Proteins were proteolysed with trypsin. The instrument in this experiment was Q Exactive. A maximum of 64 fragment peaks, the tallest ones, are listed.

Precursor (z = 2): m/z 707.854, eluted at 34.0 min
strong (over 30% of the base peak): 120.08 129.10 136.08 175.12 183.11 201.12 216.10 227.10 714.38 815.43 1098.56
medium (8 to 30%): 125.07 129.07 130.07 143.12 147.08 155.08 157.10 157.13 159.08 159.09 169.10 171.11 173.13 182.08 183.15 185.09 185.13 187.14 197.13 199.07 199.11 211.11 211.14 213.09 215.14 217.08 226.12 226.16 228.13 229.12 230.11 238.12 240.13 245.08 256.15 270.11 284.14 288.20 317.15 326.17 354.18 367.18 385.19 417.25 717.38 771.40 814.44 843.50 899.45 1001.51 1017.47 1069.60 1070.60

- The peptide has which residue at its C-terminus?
  Arginine, symbol R.

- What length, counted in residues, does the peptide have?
  Number of residues: 12.

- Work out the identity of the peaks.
  - 175.12: y1
- 288.20: y2
- 417.25: y3
- 714.38: y6
- 815.43: y7
- 1001.51: y8
- 1098.56: y9
- 216.10: b2
- 317.15: b3
- 199.07: b2-NH3
- 367.18: int. TPW-H2O
- 385.19: int. TPW
- 159.09: W immonium

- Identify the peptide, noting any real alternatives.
  TNTPWTPAEELR
Confidence: 0.99

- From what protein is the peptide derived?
  Myb-like domain-containing protein (AA0117_g8904, A0A4Q4N837, Alternaria alternata), residues 114 to 125; the same sequence is also encoded elsewhere (other genes: 1).

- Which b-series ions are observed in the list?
  b2 and b3.